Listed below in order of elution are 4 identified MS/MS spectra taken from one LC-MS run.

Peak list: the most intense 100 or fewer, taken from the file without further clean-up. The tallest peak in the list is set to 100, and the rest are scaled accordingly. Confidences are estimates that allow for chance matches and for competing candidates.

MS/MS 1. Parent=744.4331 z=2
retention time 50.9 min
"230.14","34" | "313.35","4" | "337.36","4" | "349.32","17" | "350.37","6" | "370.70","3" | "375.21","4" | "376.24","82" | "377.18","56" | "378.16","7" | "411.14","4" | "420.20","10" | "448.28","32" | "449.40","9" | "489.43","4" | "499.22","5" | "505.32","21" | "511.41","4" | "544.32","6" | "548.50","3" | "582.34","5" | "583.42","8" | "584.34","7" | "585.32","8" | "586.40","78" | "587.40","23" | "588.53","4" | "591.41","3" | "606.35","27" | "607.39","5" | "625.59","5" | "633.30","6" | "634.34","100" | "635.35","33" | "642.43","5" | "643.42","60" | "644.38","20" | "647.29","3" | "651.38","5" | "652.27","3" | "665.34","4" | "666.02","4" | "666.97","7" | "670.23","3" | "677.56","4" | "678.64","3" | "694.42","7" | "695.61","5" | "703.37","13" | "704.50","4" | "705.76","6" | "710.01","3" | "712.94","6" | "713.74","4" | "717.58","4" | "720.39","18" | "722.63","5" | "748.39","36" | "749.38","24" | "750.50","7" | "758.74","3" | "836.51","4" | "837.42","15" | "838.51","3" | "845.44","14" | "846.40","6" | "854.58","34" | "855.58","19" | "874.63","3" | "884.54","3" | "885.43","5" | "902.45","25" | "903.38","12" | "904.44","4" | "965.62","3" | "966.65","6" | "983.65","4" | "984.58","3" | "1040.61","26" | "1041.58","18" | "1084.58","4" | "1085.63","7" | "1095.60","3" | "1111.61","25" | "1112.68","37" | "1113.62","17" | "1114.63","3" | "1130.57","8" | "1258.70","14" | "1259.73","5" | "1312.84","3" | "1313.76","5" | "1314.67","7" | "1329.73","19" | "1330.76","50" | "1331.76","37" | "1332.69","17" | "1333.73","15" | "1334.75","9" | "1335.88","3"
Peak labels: {"349.32": "a1", "370.70": "y5++", "376.24": "y1", "420.20": "a2", "448.28": "b2", "449.40": "b2 13C", "489.43": "y2", "505.32": "b3", "586.40": "y3", "587.40": "y3 13C", "606.35": "a4", "634.34": "b4", "635.35": "b4 13C", "643.42": "y4", "644.38": "y4 13C", "720.39": "a5", "748.39": "b5", "836.51": "y6-H2O", "837.42": "y6-NH3", "838.51": "y6-NH3 13C", "845.44": "b6", "846.40": "b6 13C", "854.58": "y6", "855.58": "y6 13C", "884.54": "b7-H2O", "885.43": "b7-NH3", "902.45": "b7", "903.38": "b7 13C", "965.62": "y7-H2O", "983.65": "y7", "984.58": "y7 13C", "1040.61": "y8", "1041.58": "y8 13C", "1084.58": "a9", "1095.60": "b9-NH3", "1111.61": "y9", "1112.68": "b9", "1113.62": "b9 13C"}
Potential peptides:
#1 (tmt)-FAGENPGPIK(tmt) (99%)
Error: -2.2 ppm
Residues whose order the peaks leave open: none

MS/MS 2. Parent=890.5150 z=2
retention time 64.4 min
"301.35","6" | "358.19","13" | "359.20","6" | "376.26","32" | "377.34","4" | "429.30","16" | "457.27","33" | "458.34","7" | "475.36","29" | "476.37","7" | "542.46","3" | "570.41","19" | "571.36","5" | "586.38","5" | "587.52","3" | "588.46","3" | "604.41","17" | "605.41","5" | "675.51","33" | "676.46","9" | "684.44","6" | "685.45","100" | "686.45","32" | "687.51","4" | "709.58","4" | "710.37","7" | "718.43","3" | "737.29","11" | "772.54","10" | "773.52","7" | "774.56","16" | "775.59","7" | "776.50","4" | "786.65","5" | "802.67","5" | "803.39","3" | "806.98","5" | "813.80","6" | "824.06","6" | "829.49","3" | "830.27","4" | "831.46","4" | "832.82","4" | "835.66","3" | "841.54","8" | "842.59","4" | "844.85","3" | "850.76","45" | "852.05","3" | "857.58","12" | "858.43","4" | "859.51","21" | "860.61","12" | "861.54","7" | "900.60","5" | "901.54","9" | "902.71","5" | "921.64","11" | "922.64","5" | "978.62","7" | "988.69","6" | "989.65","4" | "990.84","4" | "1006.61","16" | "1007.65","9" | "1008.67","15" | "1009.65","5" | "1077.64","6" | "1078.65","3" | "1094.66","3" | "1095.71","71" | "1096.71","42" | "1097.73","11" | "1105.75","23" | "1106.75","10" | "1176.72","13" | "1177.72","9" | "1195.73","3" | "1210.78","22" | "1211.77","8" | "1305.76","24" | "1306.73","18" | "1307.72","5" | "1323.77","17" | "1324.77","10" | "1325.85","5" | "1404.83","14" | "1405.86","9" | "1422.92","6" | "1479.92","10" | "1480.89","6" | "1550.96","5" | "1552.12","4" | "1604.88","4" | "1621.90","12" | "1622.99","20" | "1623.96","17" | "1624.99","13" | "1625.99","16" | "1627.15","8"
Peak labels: {"301.35": "b1", "358.19": "b2", "376.26": "y1", "377.34": "y1 13C", "429.30": "a3", "457.27": "b3", "475.36": "y2", "476.37": "y2 13C", "542.46": "a4", "570.41": "b4", "571.36": "b4 13C", "586.38": "y3-H2O", "604.41": "y3", "605.41": "y3 13C", "675.51": "y4", "676.46": "y4 13C", "685.45": "b5", "686.45": "b5 13C", "772.54": "b6", "774.56": "y5", "775.59": "y5 13C", "841.54": "b7-H2O", "842.59": "b7-H2O 13C", "859.51": "b7", "860.61": "b7 13C", "921.64": "y6", "922.64": "y6 13C", "978.62": "a8", "988.69": "b8-H2O", "989.65": "b8-H2O 13C", "1006.61": "b8", "1007.65": "b8 13C", "1008.67": "y7", "1009.65": "y7 13C", "1095.71": "y8", "1096.71": "y8 13C", "1105.75": "b9", "1106.75": "b9 13C", "1176.72": "b10", "1177.72": "b10 13C", "1210.78": "y9", "1211.77": "y9 13C", "1305.76": "b11", "1323.77": "y10", "1324.77": "y10 13C", "1404.83": "b12", "1422.92": "y11", "1479.92": "y12", "1480.89": "y12 13C"}
Potential peptides:
#1 (tmt)-AGVLDSSFVAEVK(tmt) (99%)
Error: -1.7 ppm
Residues whose order the peaks leave open: none

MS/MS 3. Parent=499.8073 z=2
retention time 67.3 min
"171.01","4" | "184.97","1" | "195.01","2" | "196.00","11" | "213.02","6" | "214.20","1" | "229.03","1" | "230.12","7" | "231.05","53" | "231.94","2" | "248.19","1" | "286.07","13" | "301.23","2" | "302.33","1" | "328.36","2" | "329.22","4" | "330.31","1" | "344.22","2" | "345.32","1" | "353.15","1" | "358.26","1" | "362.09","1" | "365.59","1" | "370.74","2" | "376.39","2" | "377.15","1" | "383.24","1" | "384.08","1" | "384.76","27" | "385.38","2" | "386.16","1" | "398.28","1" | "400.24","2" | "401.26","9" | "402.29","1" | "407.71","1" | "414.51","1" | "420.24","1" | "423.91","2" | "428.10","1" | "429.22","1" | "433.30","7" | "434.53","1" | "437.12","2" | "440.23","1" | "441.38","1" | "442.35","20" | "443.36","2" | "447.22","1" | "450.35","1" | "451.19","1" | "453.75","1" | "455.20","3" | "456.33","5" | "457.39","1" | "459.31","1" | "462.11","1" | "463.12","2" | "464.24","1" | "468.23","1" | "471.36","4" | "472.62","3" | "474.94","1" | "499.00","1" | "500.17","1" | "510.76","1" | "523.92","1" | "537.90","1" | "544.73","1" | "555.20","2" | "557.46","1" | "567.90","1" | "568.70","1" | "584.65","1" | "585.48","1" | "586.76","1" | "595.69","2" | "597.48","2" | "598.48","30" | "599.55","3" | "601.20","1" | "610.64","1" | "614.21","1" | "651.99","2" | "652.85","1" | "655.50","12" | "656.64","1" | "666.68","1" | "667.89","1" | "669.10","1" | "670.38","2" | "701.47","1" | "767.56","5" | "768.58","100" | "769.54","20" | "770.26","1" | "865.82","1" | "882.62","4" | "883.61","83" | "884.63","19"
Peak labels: {"231.05": "y2", "329.22": "b1", "401.26": "y4", "402.29": "y4 13C", "442.35": "b2", "443.36": "b2 13C", "471.36": "a3", "598.48": "b4", "599.55": "b4 13C", "655.50": "b5", "656.64": "b5 13C", "768.58": "b6", "769.54": "b6 13C", "883.61": "b7", "884.63": "b7 13C"}
Potential peptides:
#1 (tmt)-VLGVGIDP (99%)
Error: -1.0 ppm
Residues whose order the peaks leave open: G3-V4

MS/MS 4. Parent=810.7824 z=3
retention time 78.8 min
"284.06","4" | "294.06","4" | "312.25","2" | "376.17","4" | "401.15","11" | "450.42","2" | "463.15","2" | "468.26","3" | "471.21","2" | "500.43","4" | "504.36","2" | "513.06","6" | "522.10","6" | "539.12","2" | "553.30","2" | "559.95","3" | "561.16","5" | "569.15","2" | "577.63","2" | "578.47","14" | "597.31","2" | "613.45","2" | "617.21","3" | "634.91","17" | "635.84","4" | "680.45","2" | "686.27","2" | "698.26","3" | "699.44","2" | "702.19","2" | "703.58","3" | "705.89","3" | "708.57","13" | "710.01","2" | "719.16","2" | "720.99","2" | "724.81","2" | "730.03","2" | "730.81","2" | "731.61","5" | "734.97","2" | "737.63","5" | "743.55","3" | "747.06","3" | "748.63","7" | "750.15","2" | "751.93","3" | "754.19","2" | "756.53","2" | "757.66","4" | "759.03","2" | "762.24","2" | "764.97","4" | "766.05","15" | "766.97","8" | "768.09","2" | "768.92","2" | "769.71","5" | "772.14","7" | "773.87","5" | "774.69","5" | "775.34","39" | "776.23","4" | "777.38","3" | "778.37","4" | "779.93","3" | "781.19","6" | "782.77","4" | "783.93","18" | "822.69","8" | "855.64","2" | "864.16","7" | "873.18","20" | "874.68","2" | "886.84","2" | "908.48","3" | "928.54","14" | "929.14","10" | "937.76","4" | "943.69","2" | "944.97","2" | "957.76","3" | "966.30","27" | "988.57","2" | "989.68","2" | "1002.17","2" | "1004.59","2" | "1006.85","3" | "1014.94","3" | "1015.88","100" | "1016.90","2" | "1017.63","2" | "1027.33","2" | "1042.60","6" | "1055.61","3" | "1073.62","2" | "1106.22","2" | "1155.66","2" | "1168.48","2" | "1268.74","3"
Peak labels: {"401.15": "y4", "471.21": "b3", "500.43": "y5", "578.47": "b11++", "613.45": "b5", "634.91": "b12++", "708.57": "b13++", "766.05": "b14++", "873.18": "b16++", "928.54": "b17-H2O++", "966.30": "b18++", "1015.88": "b19++", "1042.60": "b10", "1155.66": "b11", "1268.74": "b12"}
Potential peptides:
#1 (tmt)-AAVAAGDGTVLLFDLTEGVPTIA (90%)
Error: -0.1 ppm
Residues whose order the peaks leave open: A1-V3, G6-V10, L15-T16, E17-G18, P20-A23

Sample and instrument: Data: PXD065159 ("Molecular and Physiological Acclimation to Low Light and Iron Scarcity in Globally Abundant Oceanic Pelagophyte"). The sample originates from Pelagomonas calceolata. The study examines how the marine pelagophyte Pelagomonas calceolata acclimates to combined iron and light limitation. Cultures grown at high or low light and iron replete, deplete, or iron-resupplied were sampled at day and night for TMT-labelled proteomics, pooled into five TMT 10-plex sets with internal reference channels and fractionated by high-pH chromatography. The digest was prepared with trypsin. Instrument and fragmentation method: LTQ Orbitrap Velos, CID. Low-resolution MS/MS; allow 0.5 m/z on fragment masses.